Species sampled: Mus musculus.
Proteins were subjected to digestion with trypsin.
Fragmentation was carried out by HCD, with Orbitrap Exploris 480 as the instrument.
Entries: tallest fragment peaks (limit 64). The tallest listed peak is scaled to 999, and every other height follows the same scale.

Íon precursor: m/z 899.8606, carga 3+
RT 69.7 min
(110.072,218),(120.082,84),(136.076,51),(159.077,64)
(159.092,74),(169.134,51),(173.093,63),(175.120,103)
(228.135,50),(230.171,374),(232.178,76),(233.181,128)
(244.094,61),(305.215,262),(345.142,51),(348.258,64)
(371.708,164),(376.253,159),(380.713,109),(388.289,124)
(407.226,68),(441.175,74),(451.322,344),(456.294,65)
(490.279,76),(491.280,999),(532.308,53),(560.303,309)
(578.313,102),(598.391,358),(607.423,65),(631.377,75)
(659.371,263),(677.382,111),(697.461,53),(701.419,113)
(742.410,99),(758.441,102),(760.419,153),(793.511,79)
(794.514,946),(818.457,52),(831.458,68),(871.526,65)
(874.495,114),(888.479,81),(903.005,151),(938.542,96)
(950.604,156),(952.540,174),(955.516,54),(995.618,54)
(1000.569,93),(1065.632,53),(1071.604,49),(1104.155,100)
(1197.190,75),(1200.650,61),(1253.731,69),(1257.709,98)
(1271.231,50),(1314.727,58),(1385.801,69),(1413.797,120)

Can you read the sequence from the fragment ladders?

For precursor m/z 899.8606 and charge 3+: neutral mass 2696.560 Da.

The y series goes from the C-terminus, and its starting value is water plus a proton (19.018):
y1 451.322: +432.304 = K(+304.21)
y2 598.391: +147.069 = F
y3 697.461: +99.070 = V
y4 794.514: +97.053 = P
y(n) 950.604: +156.090 = a mass that would fit R, or G + V
y(n) 1065.632: +115.028 = D
Interval from the last y ion to the full peptide (MH+): 1631.94 = an unresolved gap

The b-ion series, read from the N-terminus, with a start of 1.007 (one proton):
b1 376.253: +375.246 = A with the terminal +304.21
b2 491.280: +115.027 = D
b4 701.419: +210.139 = a mass that would fit L/I + P
b5 758.441: +57.022 = G
b6 871.526: +113.085 = L/I
b7 1000.569: +129.043 = E
b8 1071.604: +71.035 = A
b9 1200.650: +129.046 = E

Given the precursor mass, the b ion at 1200.650 and the y ion at 1065.632 break bonds that are 432.29 apart: K(+304.21)

Partial sequence: [TMTpro]-AD(210.139 Da)GLEAEK[TMTpro]D(156.090 Da)PVFK[TMTpro]. Read L as L or I.

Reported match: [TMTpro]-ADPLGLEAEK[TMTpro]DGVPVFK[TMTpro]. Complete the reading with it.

210.139 = PL (calculated 210.137)
156.090 = GV (calculated 156.090)
The whole peptide comes to 2696.557 Da, against 2696.560 measured.

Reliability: 90%
Explained peaks: 451.322 y1 | 598.391 y2 | 697.461 y3 | 794.514 y4 | 950.604 y6 | 1065.632 y7 | 1104.155 y15^2 | 376.253 b1 | 491.280 b2 | 701.419 b4 | 758.441 b5 | 871.526 b6 | 1000.569 b7 | 1071.604 b8 | 1200.650 b9 | 874.495 b11^2 | 903.005 b12^2 | 952.540 b13^2 | 348.258 a1 | 659.371 int. EK[TMTpro]D-H2O | 677.382 int. EK[TMTpro]D | 120.082 F immonium | 305.215 whole tag